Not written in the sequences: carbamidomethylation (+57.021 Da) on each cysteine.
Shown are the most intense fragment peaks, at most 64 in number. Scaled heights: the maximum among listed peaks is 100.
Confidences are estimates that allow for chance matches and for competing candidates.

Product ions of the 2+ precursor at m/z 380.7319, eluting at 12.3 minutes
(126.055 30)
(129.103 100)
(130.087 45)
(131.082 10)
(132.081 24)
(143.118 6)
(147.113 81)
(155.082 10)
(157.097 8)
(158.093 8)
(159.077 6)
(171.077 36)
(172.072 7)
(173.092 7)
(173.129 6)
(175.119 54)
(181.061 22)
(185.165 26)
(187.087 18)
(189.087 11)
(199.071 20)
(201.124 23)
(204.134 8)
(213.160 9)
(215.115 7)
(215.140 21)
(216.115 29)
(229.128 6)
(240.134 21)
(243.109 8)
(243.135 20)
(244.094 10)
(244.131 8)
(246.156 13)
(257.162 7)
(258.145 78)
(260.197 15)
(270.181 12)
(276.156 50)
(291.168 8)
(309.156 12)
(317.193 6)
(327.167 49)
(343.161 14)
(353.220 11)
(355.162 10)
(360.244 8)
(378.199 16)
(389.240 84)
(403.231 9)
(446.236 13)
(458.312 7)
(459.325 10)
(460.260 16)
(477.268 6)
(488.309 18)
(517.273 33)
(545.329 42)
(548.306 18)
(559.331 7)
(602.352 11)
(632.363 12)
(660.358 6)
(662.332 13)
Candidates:
  VIAVSSGK, 0.99
Modifications: none
Monoisotopic mass: 759.4491 Da
Precursor mass error: +0.3 ppm
Bonds covered: 6 of 7
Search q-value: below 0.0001
Neutral mass: 759.449 Da
Matched peaks: 129.103 [y(1)-H2O] | 130.087 [y(1)-NH3] | 147.113 [y(1)] | 185.165 [a(2)] | 204.134 [y(2)] | 213.160 [b(2)] | 291.168 [y(3)] | 378.199 [y(4)] | 477.268 [y(5)] | 548.306 [y(6)]
Probable co-eluting peptide: ESGVLEK, 2+, precursor 381.21. Ions: 276.156 [y(2)] | 389.240 [y(3)] | 488.309 [y(4)] | 545.329 [y(5)] | 632.363 [y(6)]

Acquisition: Source organism: Moorella thermoacetica ATCC 39073. Conditions of this sample: strain: ATCC 39073. The proteins had been digested by trypsin. The instrument was Orbitrap Fusion Lumos, and the fragmentation method was HCD.